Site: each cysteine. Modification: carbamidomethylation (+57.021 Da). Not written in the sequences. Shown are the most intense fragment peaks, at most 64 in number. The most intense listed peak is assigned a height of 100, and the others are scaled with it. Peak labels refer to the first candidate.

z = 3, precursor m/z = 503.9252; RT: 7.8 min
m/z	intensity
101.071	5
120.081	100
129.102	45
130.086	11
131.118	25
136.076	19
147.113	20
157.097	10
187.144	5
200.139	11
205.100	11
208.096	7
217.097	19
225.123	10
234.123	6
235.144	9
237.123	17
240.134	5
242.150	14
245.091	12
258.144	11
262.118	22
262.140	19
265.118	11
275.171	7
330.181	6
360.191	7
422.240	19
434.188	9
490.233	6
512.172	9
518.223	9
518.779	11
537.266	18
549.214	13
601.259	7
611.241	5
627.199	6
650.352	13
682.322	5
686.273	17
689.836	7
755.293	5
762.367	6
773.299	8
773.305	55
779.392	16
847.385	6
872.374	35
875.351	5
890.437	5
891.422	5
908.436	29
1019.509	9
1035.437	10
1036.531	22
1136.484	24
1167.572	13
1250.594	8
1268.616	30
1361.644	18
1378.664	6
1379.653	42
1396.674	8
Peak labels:
mz,ion
101.07,imm Q
120.08,imm F
129.10,y1-18
130.09,y1-17
147.11,y1
225.12,b2-17
242.15,b2
258.14,y2-17
275.17,y2
422.24,y3
490.23,internal-TMKE
537.27,y4
650.35,y5
689.84,y11-18(2+)
762.37,y6-17
779.39,y6
908.44,y7
1019.51,y8-17
1036.53,y8
1167.57,y9
1268.62,y10
1378.66,y11-18
1379.65,y11-17
1396.67,y11
Assignment: LQTMKEELDFQK
Confidence in the match: 0.99
Modifications: none
Precursor mass error: -0.5 ppm
Matched intensity: 49%
Neutral mass: 1508.754 Da

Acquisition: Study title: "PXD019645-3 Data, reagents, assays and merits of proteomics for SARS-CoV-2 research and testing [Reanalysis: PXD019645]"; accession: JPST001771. Sample details: material: cells. The proteins had been digested by trypsin. What were the spectra measured on? Orbitrap Fusion Lumos.